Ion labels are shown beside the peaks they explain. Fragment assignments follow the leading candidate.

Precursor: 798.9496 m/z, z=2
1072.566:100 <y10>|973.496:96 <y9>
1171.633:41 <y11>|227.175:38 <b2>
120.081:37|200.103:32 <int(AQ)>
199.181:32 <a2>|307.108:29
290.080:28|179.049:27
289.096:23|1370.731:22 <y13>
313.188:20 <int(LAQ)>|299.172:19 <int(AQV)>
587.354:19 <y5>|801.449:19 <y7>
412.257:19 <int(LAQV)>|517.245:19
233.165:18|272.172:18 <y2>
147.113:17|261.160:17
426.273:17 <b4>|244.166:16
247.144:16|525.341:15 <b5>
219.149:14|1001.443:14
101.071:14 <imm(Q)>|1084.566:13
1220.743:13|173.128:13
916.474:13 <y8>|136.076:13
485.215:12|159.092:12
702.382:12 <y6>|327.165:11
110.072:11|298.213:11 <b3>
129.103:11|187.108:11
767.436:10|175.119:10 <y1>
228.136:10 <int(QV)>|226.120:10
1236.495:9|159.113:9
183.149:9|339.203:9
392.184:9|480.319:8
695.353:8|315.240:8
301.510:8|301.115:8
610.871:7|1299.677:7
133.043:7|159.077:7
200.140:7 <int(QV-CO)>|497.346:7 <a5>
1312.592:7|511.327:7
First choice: ILAQVVGDVDTTLPR, probability 99%
Precursor mass error: -2.3 ppm | Explained intensity: 52% | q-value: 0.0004 | Protein: 116 kDa U5 small nuclear ribonucleoprotein component (EFTUD2, Q5F3X4) | Protein positions: 380-394 | Species: Gallus gallus | Observed mass: 1595.885 Da | Order not shown by the fragments: T11-L13

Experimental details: Sample details: organism: Gallus gallus; fraction: high-pH fraction 7. The proteins were cleaved with trypsin. Measured on Q Exactive (HCD).